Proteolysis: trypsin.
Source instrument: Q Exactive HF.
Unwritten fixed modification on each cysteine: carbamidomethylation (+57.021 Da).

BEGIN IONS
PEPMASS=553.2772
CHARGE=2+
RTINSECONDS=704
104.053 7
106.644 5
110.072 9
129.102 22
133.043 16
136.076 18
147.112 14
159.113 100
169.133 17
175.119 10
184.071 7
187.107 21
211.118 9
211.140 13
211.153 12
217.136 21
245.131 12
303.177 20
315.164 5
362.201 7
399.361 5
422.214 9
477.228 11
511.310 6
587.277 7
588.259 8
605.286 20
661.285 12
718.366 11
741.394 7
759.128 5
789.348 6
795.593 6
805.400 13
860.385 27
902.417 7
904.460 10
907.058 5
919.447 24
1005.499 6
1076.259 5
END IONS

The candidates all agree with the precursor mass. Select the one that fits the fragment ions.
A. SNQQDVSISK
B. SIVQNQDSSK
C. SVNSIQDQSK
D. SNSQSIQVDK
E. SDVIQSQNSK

The answer is SVNSIQDQSK, option C. Matched b and y ions stand at 2 for A, 1 for B, 8 for C, 2 for D and 1 for E.

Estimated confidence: 99%
Annotation: 129.102 (y1-H2O); 147.112 (y1); 159.113 (a2); 187.107 (b2); 315.164 (int. NSI); 362.201 (y3); 477.228 (y4); 587.277 (y5-H2O); 588.259 (y5-NH3); 605.286 (y5); 718.366 (y6); 805.400 (y7); 902.417 (y8-NH3); 919.447 (y8)